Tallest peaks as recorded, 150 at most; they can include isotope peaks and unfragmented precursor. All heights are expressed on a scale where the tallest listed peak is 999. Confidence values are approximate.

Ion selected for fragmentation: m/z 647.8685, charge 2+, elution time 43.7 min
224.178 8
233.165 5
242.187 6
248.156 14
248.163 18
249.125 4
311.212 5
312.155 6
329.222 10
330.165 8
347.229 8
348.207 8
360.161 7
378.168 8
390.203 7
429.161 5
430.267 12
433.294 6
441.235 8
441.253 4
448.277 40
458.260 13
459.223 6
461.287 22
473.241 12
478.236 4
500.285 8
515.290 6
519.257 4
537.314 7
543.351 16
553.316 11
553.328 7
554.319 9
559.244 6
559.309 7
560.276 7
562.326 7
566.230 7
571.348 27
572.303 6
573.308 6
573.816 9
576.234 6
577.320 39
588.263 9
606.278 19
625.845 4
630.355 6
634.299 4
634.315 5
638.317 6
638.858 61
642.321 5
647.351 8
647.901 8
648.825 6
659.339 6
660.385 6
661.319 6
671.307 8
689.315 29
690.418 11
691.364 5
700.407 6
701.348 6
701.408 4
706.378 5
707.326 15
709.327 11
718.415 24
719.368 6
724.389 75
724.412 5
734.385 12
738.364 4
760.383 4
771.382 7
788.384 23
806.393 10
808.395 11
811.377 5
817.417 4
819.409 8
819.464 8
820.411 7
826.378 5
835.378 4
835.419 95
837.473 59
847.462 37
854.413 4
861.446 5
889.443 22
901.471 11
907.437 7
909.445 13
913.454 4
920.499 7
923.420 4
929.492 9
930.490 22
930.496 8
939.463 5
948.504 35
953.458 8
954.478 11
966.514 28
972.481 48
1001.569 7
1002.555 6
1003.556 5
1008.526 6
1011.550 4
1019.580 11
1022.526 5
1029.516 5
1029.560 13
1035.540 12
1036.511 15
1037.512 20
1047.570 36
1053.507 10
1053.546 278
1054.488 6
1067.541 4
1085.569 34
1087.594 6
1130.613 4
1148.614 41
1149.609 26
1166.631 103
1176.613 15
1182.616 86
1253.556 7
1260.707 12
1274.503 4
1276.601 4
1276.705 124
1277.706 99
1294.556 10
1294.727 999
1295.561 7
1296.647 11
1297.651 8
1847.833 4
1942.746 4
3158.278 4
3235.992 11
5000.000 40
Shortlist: {"KISELFETVTK": 0.99}
Modifications: none
Intensity explained: 62%
Cleavages seen: 10 of 10
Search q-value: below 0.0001
Neutral mass: 1293.722 Da
Order not shown by the fragments: none
Marked peaks: 224.178 b2-H2O, 242.187 b2, 248.163 y2, 311.212 b3-H2O, 312.155 ISE-H2O internal, 329.222 b3, 330.165 ISE internal, 347.229 y3, 378.168 FET internal, 390.203 ELF internal, 430.267 y4-H2O, 441.235 b4-NH3, 448.277 y4, 458.260 b4, 515.290 b9-H2O^2+, 543.351 a5, 559.309 y5-H2O, 571.348 b5, 577.320 y5, 638.858 precursor-H2O^2+, 690.418 a6, 700.407 b6-H2O, 701.408 b6-H2O 13C, 706.378 y6-H2O, 718.415 b6, 724.389 y6, 819.464 y7-H2O, 837.473 y7, 847.462 b7, 930.490 b8-H2O, 948.504 b8, 966.514 y8, 1019.580 a9, 1029.560 b9-H2O, 1035.540 y9-H2O, 1036.511 y9-NH3, 1047.570 b9, 1053.546 y9, 1130.613 b10-H2O, 1148.614 b10, 1149.609 b10 13C, 1166.631 y10, 1294.727 precursor
Probable co-eluting peptide: IPIHPSDEFLK (2+), giving 461.287 b4, 738.364 y6, 835.419 y7, 889.443 b8, 972.481 y8, 1085.569 y9, 1182.616 y10

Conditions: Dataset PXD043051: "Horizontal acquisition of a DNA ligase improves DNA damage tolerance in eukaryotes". Source organism: Adineta vaga. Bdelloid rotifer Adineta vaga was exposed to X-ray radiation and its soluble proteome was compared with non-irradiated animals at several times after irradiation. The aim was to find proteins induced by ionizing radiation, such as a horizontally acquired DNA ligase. Experimental condition: material: whole animal soluble protein extract. The protease here was trypsin. Spectrometer: timsTOF Pro.